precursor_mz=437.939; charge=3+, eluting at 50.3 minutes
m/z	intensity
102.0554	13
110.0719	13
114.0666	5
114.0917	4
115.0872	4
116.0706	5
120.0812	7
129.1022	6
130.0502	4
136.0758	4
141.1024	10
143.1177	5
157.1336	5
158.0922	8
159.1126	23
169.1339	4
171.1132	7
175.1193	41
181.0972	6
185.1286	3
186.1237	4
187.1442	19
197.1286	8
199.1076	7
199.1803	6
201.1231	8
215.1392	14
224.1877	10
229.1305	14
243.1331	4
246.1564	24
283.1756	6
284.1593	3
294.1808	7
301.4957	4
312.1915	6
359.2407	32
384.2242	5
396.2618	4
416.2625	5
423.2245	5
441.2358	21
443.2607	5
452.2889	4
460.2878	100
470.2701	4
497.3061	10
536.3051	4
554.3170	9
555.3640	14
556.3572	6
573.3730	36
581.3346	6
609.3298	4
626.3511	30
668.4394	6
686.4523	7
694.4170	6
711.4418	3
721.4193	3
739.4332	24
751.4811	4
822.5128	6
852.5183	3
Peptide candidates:
  [+57.0215]-KPTLELLTLAR | tentative
  K[+57.0215]PTLELLTLAR | tentative
Same sequence; the site is what is uncertain.
Protein match: Electron transfer flavoprotein subunit alpha/FixB family protein (OGH68_04225, A0ABY6I1B5) | Species: Streptomyces peucetius | Observed mass: 1310.795 Da
Explained peaks for the first candidate:
102.0554	13	imm(E)
110.0719	13	unassigned
114.0666	5	unassigned
114.0917	4	unassigned
115.0872	4	unassigned
116.0706	5	unassigned
120.0812	7	unassigned
129.1022	6	unassigned
130.0502	4	unassigned
136.0758	4	unassigned
141.1024	10	unassigned
143.1177	5	unassigned
157.1336	5	internal LA-CO
158.0922	8	y(1)-NH3
159.1126	23	unassigned
169.1339	4	unassigned
171.1132	7	internal PT-CO
175.1193	41	y(1)
181.0972	6	internal PT-H2O
185.1286	3	internal LA
186.1237	4	b(1)
187.1442	19	internal TL-CO
197.1286	8	internal TL-H2O
199.1076	7	internal PT
199.1803	6	unassigned
201.1231	8	unassigned
215.1392	14	internal TL
224.1877	10	unassigned
229.1305	14	y(2)-NH3
243.1331	4	internal LE
246.1564	24	y(2)
283.1756	6	b(2)
284.1593	3	unassigned
294.1808	7	internal PTL-H2O
301.4957	4	unassigned
312.1915	6	internal PTL
359.2407	32	y(3)
384.2242	5	b(3)
396.2618	4	unassigned
416.2625	5	unassigned
423.2245	5	unassigned
441.2358	21	internal PTLE
443.2607	5	y(4)-NH3
452.2889	4	unassigned
460.2878	100	y(4)
470.2701	4	unassigned
497.3061	10	b(4)
536.3051	4	unassigned
554.3170	9	internal PTLEL
555.3640	14	y(5)-H2O
556.3572	6	unassigned
573.3730	36	y(5)
581.3346	6	unassigned
609.3298	4	b(5)-NH3
626.3511	30	b(5)
668.4394	6	y(6)-H2O
686.4523	7	y(6)
694.4170	6	unassigned
711.4418	3	a(6)
721.4193	3	b(6)-H2O
739.4332	24	b(6)
751.4811	4	unassigned
822.5128	6	unassigned
852.5183	3	b(7)

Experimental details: The sample comes from Streptomyces peucetius subsp. caesius. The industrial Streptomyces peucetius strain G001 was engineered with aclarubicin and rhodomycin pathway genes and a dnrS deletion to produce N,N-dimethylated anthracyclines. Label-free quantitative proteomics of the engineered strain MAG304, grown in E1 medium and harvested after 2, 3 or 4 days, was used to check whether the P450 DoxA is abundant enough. Peptides were generated by digestion with trypsin. The instrument in this experiment was Q Exactive HF; ions were fragmented by HCD.